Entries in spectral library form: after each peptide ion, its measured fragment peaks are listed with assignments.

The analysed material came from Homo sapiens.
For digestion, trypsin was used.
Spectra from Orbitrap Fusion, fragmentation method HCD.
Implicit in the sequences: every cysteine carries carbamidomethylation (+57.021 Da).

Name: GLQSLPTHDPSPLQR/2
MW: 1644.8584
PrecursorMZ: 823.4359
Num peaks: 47
143.118 36 a2
171.113 32 b2
175.118 24 y1
178.224 15
178.233 16
198.087 36 QS-H2O internal
216.097 26 QS internal
223.107 28
253.093 33 HD internal
299.172 64 b3
308.196 17
311.171 25
336.191 27
341.182 25
353.218 25
367.233 29
368.192 142 b4-H2O
386.203 110 b4
436.253 16
451.193 110 PTHD internal
453.283 31
464.250 27
471.293 43
475.244 39 b9++
481.274 40 b5-H2O
508.749 24
513.315 40 y4
525.768 24 y9++
565.292 18 y10-H2O++
574.296 148 y10++
630.837 30 y11++
674.355 18 y12++
697.399 814
729.870 39 y13-NH3++
738.387 15 y13++
812.425 99 y7
814.431 26 prec-H2O++
834.439 14 b8
949.478 159 b9
973.471 21
1050.532 50 y9
1129.574 28 y10-H2O
1130.557 41 y10-NH3
1133.560 10 b11
1147.584 999 y10
1260.675 42 y11
1347.699 63 y12
Match probability: 99%

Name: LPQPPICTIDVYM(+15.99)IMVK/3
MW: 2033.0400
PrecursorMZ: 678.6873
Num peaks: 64
133.042 115 imm(C(cam))
136.076 243 imm(Y)
147.112 132 y1
178.232 96
183.149 85 a2
187.108 153
187.144 130
201.123 47
226.118 119 PQ internal
246.180 109 y2
267.157 40
308.196 139 PPI internal
309.700 98
311.106 101 YM(+15.99) internal
323.700 48
330.166 81 TID internal
339.201 89 b3
358.210 92
360.192 45 y3-NH3
377.222 191 y3
385.732 41
399.729 93
400.705 93 y6++
408.734 111
421.279 39
424.189 101 YM(+15.99)I internal
436.254 172 b4
442.271 88
468.227 84 PPIC internal
490.195 99 CTID internal
490.307 158 y4
513.783 39
525.202 165 DVYM(+15.99) internal
533.307 320 b5
551.266 52
573.343 50 y5-CH4SO
574.287 54
617.828 45
618.398 88 a6
637.342 234 y5
638.284 126
646.391 536 b6
664.350 52
682.359 88 PPICTI internal
715.416 395
736.405 284 y6-CH4SO
769.320 71
797.385 251
800.404 723 y6
806.422 339 b7
835.476 119 y7-CH4SO
863.442 85
889.462 405 b8-H2O
899.473 263 y7
907.470 516 b8
950.501 556 y8-CH4SO
1014.499 999 y8
1043.484 96
1063.587 88 y9-CH4SO
1127.585 127 y9
1135.579 497 b10
1228.633 92 y10
1234.644 162 b11
1397.721 40 b12
Match probability: 90%
Competing matches: PLQPPICTIDVYM(+15.99)IMVK, 10%